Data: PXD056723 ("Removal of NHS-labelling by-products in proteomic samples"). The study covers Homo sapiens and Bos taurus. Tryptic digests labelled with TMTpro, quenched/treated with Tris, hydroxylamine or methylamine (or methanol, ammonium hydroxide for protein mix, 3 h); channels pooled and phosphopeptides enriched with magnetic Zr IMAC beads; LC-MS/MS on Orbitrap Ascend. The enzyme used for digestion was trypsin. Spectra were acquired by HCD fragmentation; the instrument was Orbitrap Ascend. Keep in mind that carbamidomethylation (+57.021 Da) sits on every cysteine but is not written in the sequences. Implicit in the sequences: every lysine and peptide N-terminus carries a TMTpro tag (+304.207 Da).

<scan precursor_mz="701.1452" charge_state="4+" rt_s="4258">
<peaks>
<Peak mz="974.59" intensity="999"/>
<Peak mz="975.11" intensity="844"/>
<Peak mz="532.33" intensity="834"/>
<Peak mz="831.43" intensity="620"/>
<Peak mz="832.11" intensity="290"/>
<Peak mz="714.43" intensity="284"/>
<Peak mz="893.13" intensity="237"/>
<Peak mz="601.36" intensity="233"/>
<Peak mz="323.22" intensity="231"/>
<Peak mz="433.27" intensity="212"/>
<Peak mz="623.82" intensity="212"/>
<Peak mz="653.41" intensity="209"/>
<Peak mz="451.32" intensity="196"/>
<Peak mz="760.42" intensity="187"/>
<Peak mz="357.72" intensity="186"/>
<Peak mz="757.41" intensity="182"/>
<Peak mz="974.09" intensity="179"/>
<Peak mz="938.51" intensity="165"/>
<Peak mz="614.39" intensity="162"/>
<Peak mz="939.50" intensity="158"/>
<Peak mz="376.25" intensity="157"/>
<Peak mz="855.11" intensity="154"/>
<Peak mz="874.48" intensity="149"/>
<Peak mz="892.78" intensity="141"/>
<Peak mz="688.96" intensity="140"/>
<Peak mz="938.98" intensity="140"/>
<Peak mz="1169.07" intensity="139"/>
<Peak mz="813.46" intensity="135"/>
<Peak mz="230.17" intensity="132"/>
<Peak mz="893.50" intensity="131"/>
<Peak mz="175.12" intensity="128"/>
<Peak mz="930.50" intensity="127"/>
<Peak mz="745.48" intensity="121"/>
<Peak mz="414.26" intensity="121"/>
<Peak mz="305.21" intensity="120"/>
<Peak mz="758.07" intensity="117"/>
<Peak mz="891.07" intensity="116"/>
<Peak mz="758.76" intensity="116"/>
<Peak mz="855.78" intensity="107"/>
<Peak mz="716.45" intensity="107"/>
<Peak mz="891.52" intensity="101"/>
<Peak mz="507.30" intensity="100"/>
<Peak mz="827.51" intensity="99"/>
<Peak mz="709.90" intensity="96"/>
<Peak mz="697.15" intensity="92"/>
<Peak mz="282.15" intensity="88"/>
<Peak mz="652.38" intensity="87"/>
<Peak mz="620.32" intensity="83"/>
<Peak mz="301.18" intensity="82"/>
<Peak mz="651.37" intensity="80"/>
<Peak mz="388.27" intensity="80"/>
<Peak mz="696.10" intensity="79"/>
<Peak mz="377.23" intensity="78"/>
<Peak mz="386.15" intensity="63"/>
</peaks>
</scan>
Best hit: GAVPPSIQDLTDHDLFAIKR [90%]
Chemical formula: C114[13C]14H207N29[15N]4O36
Intensity explained: 22%
Cleavages seen: 9 of 19
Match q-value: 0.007
Order not shown by the fragments: G1-A2, P4-S6, D9-L10, H13-K19
Ions assigned: 175.12 = y(1), 652.38 = y(8)++, 709.90 = y(9)++, 760.42 = y(10)++, 874.48 = y(12)++, 938.51 = y(13)++, 757.41 = y(17)+++, 433.27 = b(2), 532.33 = b(3), 813.46 = b(6), 305.21 = tag ion